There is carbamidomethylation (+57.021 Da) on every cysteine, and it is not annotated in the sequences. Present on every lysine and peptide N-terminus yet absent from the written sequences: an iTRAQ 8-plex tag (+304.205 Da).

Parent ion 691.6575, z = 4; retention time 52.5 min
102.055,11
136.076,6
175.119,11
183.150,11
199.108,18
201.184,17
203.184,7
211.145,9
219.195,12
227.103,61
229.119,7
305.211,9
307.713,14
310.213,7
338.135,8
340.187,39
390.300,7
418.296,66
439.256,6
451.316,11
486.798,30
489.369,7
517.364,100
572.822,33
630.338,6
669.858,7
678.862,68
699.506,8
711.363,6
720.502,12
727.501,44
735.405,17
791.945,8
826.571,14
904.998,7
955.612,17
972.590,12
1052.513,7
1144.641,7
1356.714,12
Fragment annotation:
y1 +R	175.119
y3 +LK	720.502
y5 +HD	972.590
y5^2+	486.798
y7 +GD	1144.641
y7^2+	572.822
y8^2+ +D	630.338
y9 +P	1356.714
y9^2+	678.862
y10^2+ +L	735.405
y11^2+ +I	791.945
y13^2+ +PE	904.998
b1 +I	418.296
b2 +V	517.364
b4 +PI	727.501
b5 +V	826.571
b6 +E	955.612
y9-H2O^2+	669.858
a1	390.300
a2	489.369
a4	699.506
int. PI-CO	183.150
int. EP-CO	199.108
int. PI	211.145
int. EP	227.103
int. VE	229.119
int. VPI	310.213
int. PEI	340.187
int. PIVE	439.256
immonium E	102.055
cleaved tag	305.211
Likeliest peptide: IVPIVEPEILPDGDHDLKR
Confidence in the match: 0.90
Also possible: none
Modifications: only the fixed ones | Elemental formula: C111[13C]14H207N31[15N]2O36 | Monoisotopic mass: 2762.5792 Da | Measured neutral mass: 2762.601 Da | Peptide ends: one end was not made by the enzyme | Stretches of unproven order: P3-I4, P7-E8, G13-D14, H15-D16, L17-K18

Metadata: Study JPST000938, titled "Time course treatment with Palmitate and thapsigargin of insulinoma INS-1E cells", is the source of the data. Organism(s): Rattus rattus. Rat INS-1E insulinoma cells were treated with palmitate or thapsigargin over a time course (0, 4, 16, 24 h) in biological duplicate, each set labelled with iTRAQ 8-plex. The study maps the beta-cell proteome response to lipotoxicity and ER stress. Sample details: material: INS-1E insulinoma cells; strain: INS-1E. Digest: trypsin. Instrument: LTQ Orbitrap Velos (fragmentation by HCD).